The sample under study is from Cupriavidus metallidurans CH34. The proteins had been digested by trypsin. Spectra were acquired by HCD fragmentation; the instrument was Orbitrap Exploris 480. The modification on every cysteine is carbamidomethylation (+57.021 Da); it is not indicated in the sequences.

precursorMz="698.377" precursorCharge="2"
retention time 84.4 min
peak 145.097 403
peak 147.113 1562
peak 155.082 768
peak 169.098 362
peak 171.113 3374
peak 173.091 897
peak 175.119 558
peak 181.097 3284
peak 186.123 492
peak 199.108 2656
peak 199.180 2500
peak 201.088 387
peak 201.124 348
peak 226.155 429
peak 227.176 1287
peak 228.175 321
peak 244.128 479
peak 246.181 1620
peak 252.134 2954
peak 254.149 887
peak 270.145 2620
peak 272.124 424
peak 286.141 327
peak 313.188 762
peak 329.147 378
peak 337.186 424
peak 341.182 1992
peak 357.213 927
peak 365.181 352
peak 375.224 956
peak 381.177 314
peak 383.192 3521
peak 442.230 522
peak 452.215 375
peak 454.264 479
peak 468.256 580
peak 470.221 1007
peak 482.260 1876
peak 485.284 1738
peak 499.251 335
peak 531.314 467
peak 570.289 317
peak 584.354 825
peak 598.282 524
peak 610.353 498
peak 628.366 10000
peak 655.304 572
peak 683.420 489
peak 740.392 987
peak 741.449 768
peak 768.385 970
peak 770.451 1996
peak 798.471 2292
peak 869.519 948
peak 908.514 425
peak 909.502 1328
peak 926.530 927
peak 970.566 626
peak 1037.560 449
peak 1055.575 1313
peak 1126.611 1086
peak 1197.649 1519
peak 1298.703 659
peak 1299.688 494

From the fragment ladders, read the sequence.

The 2+ precursor at m/z 698.377 corresponds to a neutral mass of 1394.739 Da.

y series, read from the C-terminus, beginning at water plus a proton (19.018):
y1 147.113: +128.095 = K
y2 246.181: +99.068 = V
y3 375.224: +129.043 = E
y? 531.314: +156.090 = possibly R, or G + V
y? 628.366: +97.052 = P
y? 741.449: +113.083 = L/I
y? 798.471: +57.022 = G
y? 926.530: +128.059 = Q
y? 1055.575: +129.045 = E
y? 1126.611: +71.036 = A
y? 1197.649: +71.038 = A
y? 1298.703: +101.054 = T
Taking the last y ion from MH+ leaves 97.04 = P

b series, read from the N-terminus, starting from a proton (1.007):
b2 199.108: +198.101 = possibly P + T
b3 270.145: +71.037 = A
b4 341.182: +71.037 = A
b5 470.221: +129.039 = E
b6 598.282: +128.061 = Q
b7 655.304: +57.022 = G
b8 768.385: +113.081 = L/I

The steps fix PTAAEQGLP[156.090 Da]EVK, where a mass stands for residues that they leave open. Each L may be isoleucine.

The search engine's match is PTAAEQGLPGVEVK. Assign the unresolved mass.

156.090: GV, 156.090 by calculation
The whole peptide comes to 1394.741 Da, against 1394.739 measured.

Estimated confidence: confident, 99%
Interpreted peaks:
mz,ion
145.10,TA-CO internal
147.11,y1
155.08,PG internal
171.11,a2
173.09,TA internal
181.10,b2-H2O
199.11,b2
201.09,AE internal
244.13,TAA internal
246.18,y2
252.13,b3-H2O
254.15,PGV internal
270.15,b3
272.12,AAE internal
286.14,GVE internal
313.19,a4
329.15,AEQ internal
341.18,b4
357.21,y3-H2O
375.22,y3
383.19,PGVE internal
442.23,a5
452.22,b5-H2O
470.22,b5
482.26,PGVEV internal
531.31,y5
570.29,a6
598.28,b6
610.35,y6-H2O
628.37,y6
655.30,b7
740.39,a8
741.45,y7
768.39,b8
798.47,y8
908.51,y9-H2O
909.50,y9-NH3
926.53,y9
1037.56,y10-H2O
1055.58,y10
1126.61,y11
1197.65,y12
1298.70,y13